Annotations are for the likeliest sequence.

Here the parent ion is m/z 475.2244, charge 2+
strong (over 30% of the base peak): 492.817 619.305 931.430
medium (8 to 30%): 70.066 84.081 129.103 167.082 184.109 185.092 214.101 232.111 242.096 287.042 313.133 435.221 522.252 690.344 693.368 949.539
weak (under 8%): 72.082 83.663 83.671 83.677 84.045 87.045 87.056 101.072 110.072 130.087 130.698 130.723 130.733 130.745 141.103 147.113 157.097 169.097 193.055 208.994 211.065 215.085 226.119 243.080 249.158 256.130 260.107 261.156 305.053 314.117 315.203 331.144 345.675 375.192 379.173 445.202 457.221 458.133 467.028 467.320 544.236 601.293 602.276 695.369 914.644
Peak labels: y1 +K (147.113); y2 +N (261.156); y4 +SS (435.221); y5 +S (522.252); y6 +P (619.305); y7 +A (690.344); y7 2+ (345.675); b2 +QM (260.107); b3 +A (331.144); y1-H2O (129.103); y1-NH3 (130.087); y6-H2O (601.293); y6-NH3 (602.276); b2-H2O (242.096); b2-NH3 (243.080); b3-H2O (313.133); b3-NH3 (314.117); a1 (101.072); a2 (232.111); internal-AP-CO (141.103); internal-PS-CO (157.097); internal-PS-H2O (167.082); internal-AP (169.097); internal-PS (185.092); internal-APS (256.130); imm(P) (70.066); imm(Q-NH3) (84.045); imm(K-NH3) (84.081); imm(N) (87.056)
Best match: QMAPSSSNK
Match confidence: 99%
Modifications: none
Formula: C37H64N12O15S
Calculated monoisotopic mass: 948.4335 Da
Precursor mass error: +0.8 ppm
Backbone bonds with an ion: 6 of 8
Taxon: Homo sapiens
Observed mass: 948.434 Da

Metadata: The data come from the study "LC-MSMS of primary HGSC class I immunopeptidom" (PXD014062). Taxonomy: Homo sapiens. Undigested sample; no protease applied. The instrument used was Q Exactive HF.